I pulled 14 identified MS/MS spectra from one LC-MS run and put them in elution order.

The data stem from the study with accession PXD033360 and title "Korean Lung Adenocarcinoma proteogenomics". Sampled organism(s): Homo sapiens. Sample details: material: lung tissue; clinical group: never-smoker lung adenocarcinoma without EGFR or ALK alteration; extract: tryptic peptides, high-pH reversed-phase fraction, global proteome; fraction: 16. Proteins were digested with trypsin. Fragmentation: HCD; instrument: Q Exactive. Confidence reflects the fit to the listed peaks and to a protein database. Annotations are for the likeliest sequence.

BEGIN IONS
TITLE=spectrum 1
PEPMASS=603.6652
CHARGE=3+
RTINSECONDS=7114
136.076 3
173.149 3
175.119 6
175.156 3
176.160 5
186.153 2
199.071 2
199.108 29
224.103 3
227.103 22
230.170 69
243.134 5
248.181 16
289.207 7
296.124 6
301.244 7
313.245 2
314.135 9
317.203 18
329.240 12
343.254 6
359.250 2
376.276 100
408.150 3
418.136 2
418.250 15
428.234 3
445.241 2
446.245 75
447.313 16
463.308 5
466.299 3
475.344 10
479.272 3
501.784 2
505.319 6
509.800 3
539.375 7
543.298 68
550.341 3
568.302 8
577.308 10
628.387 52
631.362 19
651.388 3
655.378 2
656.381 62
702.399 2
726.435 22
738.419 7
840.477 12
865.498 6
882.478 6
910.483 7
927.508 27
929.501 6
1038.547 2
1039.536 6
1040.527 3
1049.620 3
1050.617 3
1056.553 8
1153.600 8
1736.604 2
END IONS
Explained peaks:
* 199.108 = int EP-CO
* 227.103 = int EP
* 230.170 = whole tag
* 289.207 = a1
* 296.124 = int PES-H2O
* 314.135 = int PES
* 317.203 = b1
* 359.250 = y1-NH3
* 376.276 = y1
* 418.250 = a2
* 428.234 = b2-H2O
* 446.245 = b2
* 475.344 = y2
* 543.298 = b3
* 568.302 = y9-H2O++
* 577.308 = y9++
* 628.387 = a4
* 656.381 = b4
* 726.435 = y5
* 840.477 = y6
* 882.478 = b6
* 910.483 = y7-NH3
* 927.508 = y7
* 1038.547 = y8-H2O
* 1056.553 = y8
* 1153.600 = y9
Putative peptide: (tmt)-SEPIPESND(-h2o)GPVK(tmt)
Est. probability: 0.85
Calculated mass: 1807.9722 Da
Explained intensity: 77%
Organism: Homo sapiens

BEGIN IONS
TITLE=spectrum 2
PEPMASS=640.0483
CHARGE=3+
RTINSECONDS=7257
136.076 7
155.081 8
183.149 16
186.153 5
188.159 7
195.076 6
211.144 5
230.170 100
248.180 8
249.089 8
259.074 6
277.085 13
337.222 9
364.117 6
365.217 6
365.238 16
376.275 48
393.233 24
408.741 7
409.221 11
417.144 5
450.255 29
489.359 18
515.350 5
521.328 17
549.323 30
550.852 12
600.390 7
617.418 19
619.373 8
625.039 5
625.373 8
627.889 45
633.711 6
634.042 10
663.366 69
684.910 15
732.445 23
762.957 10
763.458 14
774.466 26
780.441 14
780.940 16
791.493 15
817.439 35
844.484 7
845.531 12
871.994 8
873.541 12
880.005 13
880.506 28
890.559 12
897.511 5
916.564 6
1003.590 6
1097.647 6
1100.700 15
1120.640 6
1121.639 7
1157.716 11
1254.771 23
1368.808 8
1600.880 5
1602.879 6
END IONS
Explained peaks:
* 136.076 = Y immonium
* 155.081 = int PG
* 183.149 = int PI-CO
* 211.144 = int PI
* 230.170 = whole tag
* 365.217 = int PGPI
* 365.238 = a1
* 376.275 = y1
* 393.233 = b1
* 450.255 = b2
* 515.350 = y2-NH3
* 521.328 = a3
* 549.323 = b3
* 550.852 = y8++
* 619.373 = y10-NH3++
* 627.889 = y10++
* 633.711 = p-H2O+++
* 634.042 = p-NH3+++
* 663.366 = b4
* 684.910 = y11++
* 762.957 = y13++
* 763.458 = y13++ iso1
* 774.466 = y5-NH3
* 791.493 = y5
* 817.439 = b6
* 873.541 = y6-NH3
* 890.559 = y6
* 1100.700 = y8
* 1157.716 = y9
* 1254.771 = y10
* 1368.808 = y11
Putative peptide: (tmt)-YGVNPGPIVGTTRK(tmt) via the M+1 peak
Est. probability: 0.99
Calculated mass: 1916.1249 Da
Explained intensity: 68%
Organism: Homo sapiens

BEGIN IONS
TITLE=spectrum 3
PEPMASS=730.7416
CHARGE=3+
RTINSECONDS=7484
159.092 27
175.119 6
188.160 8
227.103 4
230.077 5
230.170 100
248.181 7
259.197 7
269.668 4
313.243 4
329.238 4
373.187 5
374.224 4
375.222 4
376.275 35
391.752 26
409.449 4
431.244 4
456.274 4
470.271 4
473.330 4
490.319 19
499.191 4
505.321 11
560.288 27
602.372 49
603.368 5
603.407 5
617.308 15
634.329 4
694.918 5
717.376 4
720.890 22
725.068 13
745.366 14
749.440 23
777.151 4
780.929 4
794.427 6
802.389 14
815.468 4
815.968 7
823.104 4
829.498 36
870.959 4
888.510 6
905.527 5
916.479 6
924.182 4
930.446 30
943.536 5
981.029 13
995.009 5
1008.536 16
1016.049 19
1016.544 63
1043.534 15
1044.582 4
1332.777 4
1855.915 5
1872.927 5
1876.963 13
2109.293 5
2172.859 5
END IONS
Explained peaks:
* 230.170 = whole tag
* 259.197 = a1
* 374.224 = b2
* 375.222 = y4++
* 376.275 = y1
* 431.244 = b3
* 505.321 = y2
* 560.288 = b4
* 602.372 = y3
* 617.308 = b5
* 717.376 = a6
* 720.890 = b12++
* 745.366 = b6
* 749.440 = y4
* 794.427 = b13++
* 802.389 = b7
* 815.468 = y12++
* 815.968 = y12++ iso1
* 888.510 = y5-NH3
* 930.446 = b8
* 1043.534 = b9
Putative peptide: (tmt)-GSGEGQGQILQRFPEK(tmt) via the M+1 peak
Est. probability: 0.99
Calculated mass: 2188.2006 Da
Explained intensity: 50%
Organism: Homo sapiens

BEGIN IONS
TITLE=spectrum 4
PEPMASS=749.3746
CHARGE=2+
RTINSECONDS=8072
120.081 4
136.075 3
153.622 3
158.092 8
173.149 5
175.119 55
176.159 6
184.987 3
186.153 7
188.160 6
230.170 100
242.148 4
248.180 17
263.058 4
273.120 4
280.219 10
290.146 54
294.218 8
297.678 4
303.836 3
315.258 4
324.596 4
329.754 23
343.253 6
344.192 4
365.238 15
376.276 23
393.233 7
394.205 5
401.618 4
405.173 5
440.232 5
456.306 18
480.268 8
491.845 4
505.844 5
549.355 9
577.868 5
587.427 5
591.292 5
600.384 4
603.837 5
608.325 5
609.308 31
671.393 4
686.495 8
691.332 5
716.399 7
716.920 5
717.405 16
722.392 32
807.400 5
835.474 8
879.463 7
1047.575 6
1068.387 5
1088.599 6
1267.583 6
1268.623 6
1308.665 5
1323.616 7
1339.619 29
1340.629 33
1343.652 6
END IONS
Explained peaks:
* 136.075 = Y immonium
* 158.092 = y1-NH3
* 175.119 = y1
* 230.170 = whole tag
* 273.120 = y2-NH3
* 290.146 = y2
* 365.238 = a1
* 393.233 = b1
* 405.173 = y3
* 480.268 = b2
* 591.292 = b3-H2O
* 609.308 = b3
* 722.392 = b4
* 835.474 = b5
Putative peptide: (tmt)-YSELLQEDDR via the M+1 peak
Est. probability: 0.95
Calculated mass: 1495.7357 Da
Explained intensity: 46%
Organism: Homo sapiens

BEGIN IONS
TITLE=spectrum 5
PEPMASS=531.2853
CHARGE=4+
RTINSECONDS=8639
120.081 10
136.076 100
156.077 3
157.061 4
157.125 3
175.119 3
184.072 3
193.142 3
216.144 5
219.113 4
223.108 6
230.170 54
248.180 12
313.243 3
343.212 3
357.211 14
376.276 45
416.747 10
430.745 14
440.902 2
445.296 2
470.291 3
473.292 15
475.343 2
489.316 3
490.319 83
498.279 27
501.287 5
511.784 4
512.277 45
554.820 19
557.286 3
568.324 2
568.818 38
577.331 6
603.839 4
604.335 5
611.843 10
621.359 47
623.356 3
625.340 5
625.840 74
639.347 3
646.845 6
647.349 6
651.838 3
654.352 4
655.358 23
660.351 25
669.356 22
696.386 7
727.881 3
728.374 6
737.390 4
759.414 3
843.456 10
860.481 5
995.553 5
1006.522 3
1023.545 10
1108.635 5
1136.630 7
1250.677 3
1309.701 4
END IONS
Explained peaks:
* 120.081 = F immonium
* 136.076 = Y immonium
* 230.170 = whole tag
* 357.211 = b4++
* 376.276 = y1
* 430.745 = b5++
* 470.291 = b2-NH3
* 473.292 = y2-NH3
* 490.319 = y2
* 512.277 = b6++
* 568.818 = b7++
* 604.335 = y3-NH3
* 621.359 = y3
* 625.840 = b8++
* 660.351 = b9-H2O++
* 669.356 = b9++
* 696.386 = b4-NH3
* 843.456 = b5-NH3
* 860.481 = b5
* 995.553 = a6
* 1006.522 = b6-NH3
* 1023.545 = b6
* 1108.635 = a7
* 1136.630 = b7
* 1250.677 = b8
Putative peptide: (tmt)-TRPEFYLNSYMNK(tmt) via the M+1 peak
Est. probability: 0.99
Calculated mass: 2120.1130 Da
Explained intensity: 75%
Organism: Homo sapiens

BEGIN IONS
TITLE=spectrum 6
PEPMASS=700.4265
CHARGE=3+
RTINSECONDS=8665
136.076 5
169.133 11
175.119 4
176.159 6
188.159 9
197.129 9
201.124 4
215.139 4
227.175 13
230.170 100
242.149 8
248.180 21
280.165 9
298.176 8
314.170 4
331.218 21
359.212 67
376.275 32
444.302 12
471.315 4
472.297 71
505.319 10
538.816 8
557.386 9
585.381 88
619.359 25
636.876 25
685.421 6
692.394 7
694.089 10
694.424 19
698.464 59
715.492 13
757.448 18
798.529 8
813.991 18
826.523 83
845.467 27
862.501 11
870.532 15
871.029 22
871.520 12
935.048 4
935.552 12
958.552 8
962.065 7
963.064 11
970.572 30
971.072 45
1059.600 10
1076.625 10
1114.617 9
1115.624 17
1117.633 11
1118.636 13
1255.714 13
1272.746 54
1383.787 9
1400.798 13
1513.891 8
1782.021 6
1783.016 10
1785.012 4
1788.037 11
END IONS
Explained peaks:
* 169.133 = int PV-CO
* 197.129 = int PV
* 201.124 = int VT
* 215.139 = int TI
* 227.175 = int LL
* 230.170 = whole tag
* 242.149 = int LQ
* 280.165 = int PVT-H2O
* 298.176 = int PVT
* 331.218 = a1
* 359.212 = b1
* 376.275 = y1
* 444.302 = a2
* 472.297 = b2
* 505.319 = y2
* 538.816 = y7++
* 557.386 = a3
* 585.381 = b3
* 619.359 = y3
* 636.876 = y9++
* 692.394 = y10-NH3++
* 694.089 = p-H2O+++
* 694.424 = p-H2O+++ iso1
* 698.464 = b4
* 757.448 = y11++
* 798.529 = a5
* 813.991 = y12++
* 826.523 = b5
* 845.467 = y5-NH3
* 862.501 = y5
* 870.532 = y13++
* 871.029 = y13++ iso1
* 958.552 = y6-NH3
* 1059.600 = y7-NH3
* 1076.625 = y7
* 1255.714 = y9-NH3
* 1272.746 = y9
* 1383.787 = y10-NH3
* 1400.798 = y10
* 1513.891 = y11
Putative peptide: (tmt)-ELLLQPVTISRNEK(tmt) via the M+1 peak
Est. probability: 0.99
Calculated mass: 2097.2563 Da
Explained intensity: 78%
Organism: Homo sapiens

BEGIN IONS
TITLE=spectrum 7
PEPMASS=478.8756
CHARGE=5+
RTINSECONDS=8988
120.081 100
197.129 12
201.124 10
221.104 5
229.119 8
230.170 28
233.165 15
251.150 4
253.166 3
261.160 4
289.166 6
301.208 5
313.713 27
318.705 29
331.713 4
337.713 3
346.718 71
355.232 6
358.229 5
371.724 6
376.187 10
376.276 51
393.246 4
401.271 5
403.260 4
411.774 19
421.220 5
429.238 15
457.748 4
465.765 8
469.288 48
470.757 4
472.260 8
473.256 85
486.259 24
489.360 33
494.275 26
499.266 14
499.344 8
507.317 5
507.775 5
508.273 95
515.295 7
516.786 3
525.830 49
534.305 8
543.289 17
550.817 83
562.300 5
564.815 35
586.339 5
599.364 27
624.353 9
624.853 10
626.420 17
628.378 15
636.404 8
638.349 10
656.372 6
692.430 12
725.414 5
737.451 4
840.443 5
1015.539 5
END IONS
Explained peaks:
* 120.081 = F immonium
* 201.124 = int DL-CO
* 229.119 = int DL
* 230.170 = whole tag
* 233.165 = int IF-CO
* 251.150 = int HL
* 261.160 = int IF
* 301.208 = b1
* 313.713 = y3++
* 358.229 = b2
* 371.724 = b5++
* 376.187 = int FLD
* 376.276 = y1
* 429.238 = b6++
* 470.757 = b7-H2O++
* 473.256 = b3
* 489.360 = y2
* 499.266 = b8-H2O++
* 508.273 = b8++
* 564.815 = b9++
* 586.339 = b4
* 626.420 = y3
* 638.349 = b10++
* 725.414 = b5-NH3
* 840.443 = b6-NH3
* 1015.539 = b8
Putative peptide: (tmt)-AGDLRDTGIFLDLM(ox)HLK(tmt) via the M+1 peak
Est. probability: 0.90
Calculated mass: 2388.3241 Da
Explained intensity: 51%
Organism: Homo sapiens

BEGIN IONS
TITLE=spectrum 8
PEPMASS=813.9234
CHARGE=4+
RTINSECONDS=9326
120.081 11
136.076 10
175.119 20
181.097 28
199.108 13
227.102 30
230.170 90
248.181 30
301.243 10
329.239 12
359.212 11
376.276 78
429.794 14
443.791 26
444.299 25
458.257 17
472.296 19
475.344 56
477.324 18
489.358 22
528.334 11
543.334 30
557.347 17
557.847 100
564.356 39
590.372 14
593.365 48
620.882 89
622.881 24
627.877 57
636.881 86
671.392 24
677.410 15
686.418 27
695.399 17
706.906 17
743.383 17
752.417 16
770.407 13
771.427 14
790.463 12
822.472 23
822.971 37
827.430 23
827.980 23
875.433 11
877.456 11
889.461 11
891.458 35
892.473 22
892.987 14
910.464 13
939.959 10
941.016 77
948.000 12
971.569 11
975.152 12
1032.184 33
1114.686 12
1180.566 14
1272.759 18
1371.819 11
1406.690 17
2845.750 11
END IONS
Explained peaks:
* 136.076 = Y immonium
* 230.170 = whole tag
* 301.243 = a1
* 329.239 = b1
* 376.276 = y1
* 444.299 = y5++
* 489.358 = y2
* 528.334 = b3
* 622.881 = y8++
* 790.463 = b5
* 875.433 = b13++
* 910.464 = y13++
* 939.959 = b14++
* 975.152 = y22+++
Putative peptide: (tmt)-VAQYVVREEEMGEEEEVEREIIK(tmt) via the M+1 peak
Est. probability: 0.90
Calculated mass: 3250.6797 Da
Explained intensity: 20%
Organism: Homo sapiens
Probable co-eluting peptide: (tmt)-GGNIGDGGGAADRVINQILTEM(ox)DGMSTK(tmt) (4+), giving b3 458.257, y2 477.324, y3 564.356, y4 695.399, b6 743.383, y5 752.417

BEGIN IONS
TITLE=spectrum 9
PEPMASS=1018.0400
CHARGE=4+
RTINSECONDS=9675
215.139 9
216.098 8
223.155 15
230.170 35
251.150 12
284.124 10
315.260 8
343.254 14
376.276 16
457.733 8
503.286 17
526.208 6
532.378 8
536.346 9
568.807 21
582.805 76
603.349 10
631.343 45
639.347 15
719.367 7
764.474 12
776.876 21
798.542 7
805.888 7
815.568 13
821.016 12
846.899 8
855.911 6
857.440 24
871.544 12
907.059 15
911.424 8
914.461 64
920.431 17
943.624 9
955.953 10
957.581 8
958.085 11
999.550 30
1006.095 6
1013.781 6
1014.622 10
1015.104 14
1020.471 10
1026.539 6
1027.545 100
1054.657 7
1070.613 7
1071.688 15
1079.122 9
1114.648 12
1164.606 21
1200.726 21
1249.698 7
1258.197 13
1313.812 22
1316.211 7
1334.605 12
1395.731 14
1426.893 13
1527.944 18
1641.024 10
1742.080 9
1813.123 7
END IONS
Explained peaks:
* 215.139 = int TL
* 216.098 = int NT
* 223.155 = int IH-CO
* 230.170 = whole tag
* 251.150 = int IH
* 284.124 = int PEG
* 315.260 = a1
* 343.254 = b1
* 376.276 = y1
* 503.286 = b2
* 526.208 = int HIC(cam)D
* 532.378 = y2
* 536.346 = y7++
* 582.805 = b8++
* 603.349 = a3
* 631.343 = b3
* 639.347 = b9++
* 719.367 = b10++
* 764.474 = y11++
* 776.876 = b11++
* 798.542 = y5-NH3
* 815.568 = y5
* 821.016 = y12++
* 846.899 = b13-H2O++
* 855.911 = b13++
* 857.440 = b5
* 871.544 = y13++
* 907.059 = y14++
* 911.424 = b14-H2O++
* 914.461 = b6
* 920.431 = b14++
* 943.624 = y6
* 955.953 = b15++
* 957.581 = y15++
* 958.085 = y15++ iso1
* 999.550 = a7
* 1006.095 = y16-NH3++
* 1020.471 = b16++
* 1027.545 = b7
* 1054.657 = y7-NH3
* 1070.613 = y17-NH3++
* 1071.688 = y7
* 1079.122 = y17++
* 1114.648 = y18++
* 1164.606 = b8
* 1200.726 = y8
* 1249.698 = y21-NH3++
* 1258.197 = y21++
* 1313.812 = y9
* 1395.731 = y23++
* 1426.893 = y10
* 1527.944 = y11
* 1641.024 = y12
* 1742.080 = y13
* 1813.123 = y14
Putative peptide: (tmt)-LC(cam)QPEGIHIC(cam)DGTEAENTATLTLLEQQGLIRK(tmt) via the M+2 peak
Est. probability: 0.99
Calculated mass: 4066.1233 Da
Explained intensity: 91%
Organism: Homo sapiens

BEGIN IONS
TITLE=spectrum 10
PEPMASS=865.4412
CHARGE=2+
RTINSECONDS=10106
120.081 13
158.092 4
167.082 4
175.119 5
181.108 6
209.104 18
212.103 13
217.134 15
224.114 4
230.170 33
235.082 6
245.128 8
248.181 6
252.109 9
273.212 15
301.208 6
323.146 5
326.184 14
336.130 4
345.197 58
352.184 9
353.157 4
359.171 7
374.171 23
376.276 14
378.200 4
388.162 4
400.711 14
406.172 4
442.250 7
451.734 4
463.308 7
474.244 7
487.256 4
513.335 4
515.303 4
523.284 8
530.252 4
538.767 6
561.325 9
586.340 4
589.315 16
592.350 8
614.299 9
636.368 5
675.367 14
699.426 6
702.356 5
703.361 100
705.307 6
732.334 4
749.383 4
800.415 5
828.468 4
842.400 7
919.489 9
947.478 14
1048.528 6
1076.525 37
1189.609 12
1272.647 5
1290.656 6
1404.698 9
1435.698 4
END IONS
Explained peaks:
* 120.081 = F immonium
* 181.108 = int HA-CO
* 209.104 = int HA
* 212.103 = int NP
* 217.134 = int PF-CO
* 224.114 = int NH-CO
* 230.170 = whole tag
* 245.128 = int PF
* 252.109 = int NH
* 323.146 = int NHA
* 326.184 = y3
* 345.197 = b1
* 353.157 = int TNH
* 359.171 = int PFN
* 374.171 = int PFE
* 442.250 = b2
* 487.256 = int PFEL
* 561.325 = a3
* 589.315 = b3
* 675.367 = a4
* 703.361 = b4
* 732.334 = int PFNPFE
* 800.415 = b5
* 919.489 = a6
* 947.478 = b6
* 1048.528 = a7
* 1076.525 = b7
* 1189.609 = b8
* 1272.647 = b9-H2O
* 1290.656 = b9
* 1404.698 = b10
Putative peptide: (tmt)-DPFNPFELTNHAV
Est. probability: 0.99
Calculated mass: 1728.8674 Da
Explained intensity: 70%
Organism: Homo sapiens

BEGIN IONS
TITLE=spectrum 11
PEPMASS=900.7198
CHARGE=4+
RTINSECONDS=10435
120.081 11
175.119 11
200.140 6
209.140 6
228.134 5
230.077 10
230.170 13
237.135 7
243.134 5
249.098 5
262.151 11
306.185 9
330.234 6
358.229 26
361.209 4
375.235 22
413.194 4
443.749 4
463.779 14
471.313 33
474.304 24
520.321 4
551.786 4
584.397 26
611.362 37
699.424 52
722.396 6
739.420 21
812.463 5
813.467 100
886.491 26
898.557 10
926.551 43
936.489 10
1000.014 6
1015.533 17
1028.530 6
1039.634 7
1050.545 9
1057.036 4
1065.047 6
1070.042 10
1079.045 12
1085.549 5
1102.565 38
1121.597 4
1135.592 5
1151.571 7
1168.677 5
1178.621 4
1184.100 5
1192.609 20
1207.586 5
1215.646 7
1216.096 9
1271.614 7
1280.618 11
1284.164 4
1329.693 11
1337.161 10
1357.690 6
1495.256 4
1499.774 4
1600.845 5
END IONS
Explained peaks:
* 120.081 = F immonium
* 175.119 = y1
* 200.140 = int NI-CO
* 209.140 = int HV-CO
* 228.134 = int NI
* 230.077 = int DN
* 230.170 = whole tag
* 237.135 = int HV
* 243.134 = int LE
* 262.151 = y2
* 306.185 = y5++
* 330.234 = a1
* 358.229 = b1
* 361.209 = y6-H2O++
* 375.235 = y3
* 413.194 = int FQH
* 443.749 = y7++
* 471.313 = b2
* 474.304 = y4
* 551.786 = y9++
* 584.397 = b3
* 611.362 = y5
* 699.424 = b4
* 722.396 = y6-NH3
* 739.420 = y6
* 813.467 = b5
* 886.491 = y7
* 898.557 = a6
* 926.551 = b6
* 936.489 = y16++
* 1000.014 = b15++
* 1015.533 = y8
* 1028.530 = b16++
* 1039.634 = b7
* 1050.545 = y18++
* 1070.042 = b17-H2O++
* 1079.045 = b17++
* 1102.565 = y9
* 1135.592 = b18++
* 1151.571 = y20++
* 1168.677 = b8
* 1184.100 = b19-NH3++
* 1192.609 = b19++
* 1207.586 = y21-NH3++
* 1215.646 = y10
* 1216.096 = y21++
* 1271.614 = y22-H2O++
* 1280.618 = y22++
* 1284.164 = b21-NH3++
* 1329.693 = y11
* 1337.161 = y23++
* 1499.774 = b11
* 1600.845 = y14
Putative peptide: (tmt)-QLIDNILEESDIDRDGTINLSEFQHVISR via the M+1 peak
Est. probability: 0.99
Calculated mass: 3597.8478 Da
Explained intensity: 93%
Organism: Homo sapiens

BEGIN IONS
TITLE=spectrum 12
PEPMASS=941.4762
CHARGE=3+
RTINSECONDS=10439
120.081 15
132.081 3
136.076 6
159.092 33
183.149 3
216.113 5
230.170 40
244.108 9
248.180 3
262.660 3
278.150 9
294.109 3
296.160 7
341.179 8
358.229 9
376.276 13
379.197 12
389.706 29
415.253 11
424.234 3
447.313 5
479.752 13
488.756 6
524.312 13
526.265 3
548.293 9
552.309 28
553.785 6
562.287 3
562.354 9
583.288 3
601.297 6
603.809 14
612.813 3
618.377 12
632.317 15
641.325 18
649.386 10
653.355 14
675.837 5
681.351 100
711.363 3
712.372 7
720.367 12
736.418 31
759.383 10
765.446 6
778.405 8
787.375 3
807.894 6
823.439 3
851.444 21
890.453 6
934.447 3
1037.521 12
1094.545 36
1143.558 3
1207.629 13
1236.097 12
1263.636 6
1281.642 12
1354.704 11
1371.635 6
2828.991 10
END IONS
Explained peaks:
* 120.081 = F immonium
* 159.092 = W immonium
* 216.113 = int GW-CO
* 230.170 = whole tag
* 244.108 = int GW
* 278.150 = int PPT-H2O
* 296.160 = int PPT
* 341.179 = b4++
* 358.229 = b1
* 389.706 = b5++
* 415.253 = b2
* 479.752 = b7-H2O++
* 488.756 = b7++
* 524.312 = a3
* 552.309 = b3
* 562.287 = b8++
* 562.354 = y2
* 601.297 = int PPTFTG
* 603.809 = b9-H2O++
* 612.813 = b9++
* 632.317 = b10-H2O++
* 641.325 = b10++
* 649.386 = y3
* 653.355 = a4
* 681.351 = b4
* 736.418 = y4
* 778.405 = b5
* 807.894 = b12++
* 851.444 = y5
* 1037.521 = y6
* 1094.545 = y7
* 1207.629 = y8
* 1263.636 = b10-H2O
* 1281.642 = b10
* 1354.704 = y9
Putative peptide: (tmt)-QGHEPPTFTGWFLGWDSSK(tmt)W via the M+1 peak
Est. probability: 0.99
Calculated mass: 2820.4066 Da
Explained intensity: 77%
Organism: Homo sapiens

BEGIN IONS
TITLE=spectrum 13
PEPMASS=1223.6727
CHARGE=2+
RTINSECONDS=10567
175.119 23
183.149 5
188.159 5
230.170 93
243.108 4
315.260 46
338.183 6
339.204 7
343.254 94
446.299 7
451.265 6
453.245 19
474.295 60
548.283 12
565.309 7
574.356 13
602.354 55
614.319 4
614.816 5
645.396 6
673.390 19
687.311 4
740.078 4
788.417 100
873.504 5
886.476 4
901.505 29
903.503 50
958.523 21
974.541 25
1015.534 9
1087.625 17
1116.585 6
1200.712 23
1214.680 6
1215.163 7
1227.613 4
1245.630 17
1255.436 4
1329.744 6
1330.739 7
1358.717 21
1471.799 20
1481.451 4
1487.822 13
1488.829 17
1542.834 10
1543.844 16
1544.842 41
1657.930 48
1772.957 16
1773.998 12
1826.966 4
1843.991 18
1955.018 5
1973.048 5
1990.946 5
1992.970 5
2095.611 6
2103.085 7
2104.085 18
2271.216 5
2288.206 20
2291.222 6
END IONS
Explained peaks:
* 175.119 = y1
* 230.170 = whole tag
* 243.108 = int QN
* 315.260 = a1
* 338.183 = y2
* 339.204 = int PLQ
* 343.254 = b1
* 446.299 = a2
* 451.265 = y3
* 453.245 = int PLQN
* 474.295 = b2
* 548.283 = y4-NH3
* 565.309 = y4
* 574.356 = a3
* 602.354 = b3
* 645.396 = a4
* 673.390 = b4
* 788.417 = b5
* 873.504 = a6
* 886.476 = y7-NH3
* 901.505 = b6
* 903.503 = y7
* 958.523 = b7
* 974.541 = y8
* 1015.534 = b8
* 1087.625 = y9
* 1116.585 = b9
* 1200.712 = y10
* 1227.613 = b10-H2O
* 1245.630 = b10
* 1329.744 = y11
* 1330.739 = y11 iso1
* 1358.717 = b11
* 1471.799 = b12
* 1487.822 = y13
* 1488.829 = y13 iso1
* 1542.834 = b13
* 1543.844 = b13 iso1
* 1544.842 = y14
* 1657.930 = y15
* 1772.957 = y16
* 1826.966 = y17-NH3
* 1843.991 = y17
* 1955.018 = y18-NH3
* 2103.085 = y19
* 2104.085 = y19 iso1
* 2271.216 = b19
Putative peptide: (tmt)-LMQADLGGTEILAPLQNIYR via the M+1 peak
Est. probability: 0.99
Calculated mass: 2444.3300 Da
Explained intensity: 91%
Organism: Homo sapiens

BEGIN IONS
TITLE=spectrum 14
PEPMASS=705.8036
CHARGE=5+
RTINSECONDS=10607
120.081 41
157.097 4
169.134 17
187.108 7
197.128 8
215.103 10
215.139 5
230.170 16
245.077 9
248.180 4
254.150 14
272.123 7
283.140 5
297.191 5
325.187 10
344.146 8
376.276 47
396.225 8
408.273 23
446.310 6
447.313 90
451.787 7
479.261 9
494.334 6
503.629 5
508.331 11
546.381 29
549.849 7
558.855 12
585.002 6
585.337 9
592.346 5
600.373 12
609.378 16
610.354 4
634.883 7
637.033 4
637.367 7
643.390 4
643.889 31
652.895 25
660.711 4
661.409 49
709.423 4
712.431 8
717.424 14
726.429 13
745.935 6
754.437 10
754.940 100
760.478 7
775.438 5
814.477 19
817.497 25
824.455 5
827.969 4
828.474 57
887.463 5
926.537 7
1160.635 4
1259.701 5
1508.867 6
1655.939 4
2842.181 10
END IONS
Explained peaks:
* 120.081 = F immonium
* 157.097 = int VG
* 169.134 = int PV-CO
* 187.108 = int VD-CO
* 197.128 = int PV
* 215.103 = int VD
* 215.139 = int LT
* 230.170 = whole tag
* 245.077 = int DE
* 254.150 = int PVG
* 272.123 = int GVD
* 325.187 = int PVGA
* 344.146 = int VDE
* 376.276 = y1
* 396.225 = int PVGAA
* 408.273 = b3++
* 447.313 = y2
* 451.787 = b4++
* 508.331 = b5++
* 546.381 = y3
* 549.849 = b6-H2O++
* 558.855 = b6++
* 600.373 = b7-H2O++
* 609.378 = b7++
* 643.889 = b8-H2O++
* 652.895 = b8++
* 661.409 = y4
* 717.424 = b9-H2O++
* 726.429 = b9++
* 745.935 = b10-H2O++
* 754.940 = b10++
* 760.478 = y5
* 817.497 = y6
* 827.969 = y15-H2O++
* 828.474 = b11++
* 926.537 = b13++
* 1160.635 = y9
* 1259.701 = y10
* 1508.867 = b10
* 1655.939 = b11
Putative peptide: (tmt)-K(tmt)LDSLTTSFGFPVGAATLVDEVGVDVAK(tmt) via the M+1 peak
Est. probability: 0.99
Calculated mass: 3522.9794 Da
Explained intensity: 83%
Organism: Homo sapiens